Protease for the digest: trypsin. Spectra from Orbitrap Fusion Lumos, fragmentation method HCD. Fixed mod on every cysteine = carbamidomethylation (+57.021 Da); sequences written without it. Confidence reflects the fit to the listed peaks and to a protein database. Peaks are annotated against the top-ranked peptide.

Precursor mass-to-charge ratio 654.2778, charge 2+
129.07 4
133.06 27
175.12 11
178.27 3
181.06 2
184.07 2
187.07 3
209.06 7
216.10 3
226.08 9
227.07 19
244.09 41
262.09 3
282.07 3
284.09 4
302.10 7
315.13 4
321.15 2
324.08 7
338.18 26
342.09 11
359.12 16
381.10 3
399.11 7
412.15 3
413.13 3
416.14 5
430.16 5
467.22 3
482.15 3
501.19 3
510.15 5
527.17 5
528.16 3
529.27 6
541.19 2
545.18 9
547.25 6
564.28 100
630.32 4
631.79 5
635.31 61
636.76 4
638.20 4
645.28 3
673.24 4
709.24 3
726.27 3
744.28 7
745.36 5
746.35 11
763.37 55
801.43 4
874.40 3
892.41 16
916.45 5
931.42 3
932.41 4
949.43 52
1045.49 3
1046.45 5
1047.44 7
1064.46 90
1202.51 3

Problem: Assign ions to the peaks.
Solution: y(1) = 175.12, GE internal = 187.07, a(2) = 216.10, b(2)-H2O = 226.08, b(2)-NH3 = 227.07, b(2) = 244.09, DGE-H2O internal = 284.09, DGE internal = 302.10, GEQ internal = 315.13, y(2)-NH3 = 321.15, y(2) = 338.18, b(3)-NH3 = 342.09, b(3) = 359.12, b(4)-NH3 = 399.11, b(4) = 416.14, QDGE internal = 430.16, y(3) = 467.22, b(5)-H2O = 527.17, b(5)-NH3 = 528.16, b(5) = 545.18, y(4)-NH3 = 547.25, y(4) = 564.28, y(5) = 635.31, b(6) = 673.24, b(7)-H2O = 726.27, b(7) = 744.28, y(6)-H2O = 745.36, y(6)-NH3 = 746.35, y(6) = 763.37, y(7)-H2O = 874.40, y(7) = 892.41, y(8)-H2O = 931.42, y(8)-NH3 = 932.41, y(8) = 949.43, y(9)-H2O = 1046.45, y(9)-NH3 = 1047.44, y(9) = 1064.46

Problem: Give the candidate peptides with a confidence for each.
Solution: DQDGEQAPEYR (confidence 99%)

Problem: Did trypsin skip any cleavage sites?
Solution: Missed sites: 0.

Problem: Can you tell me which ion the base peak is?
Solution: The peak at m/z 564.28 belongs to y(4), i.e. the last 4 residues (PEYR), charge 1+.

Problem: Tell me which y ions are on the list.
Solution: y1, y2, y3, y4, y5, y6, y7, y8 and y9.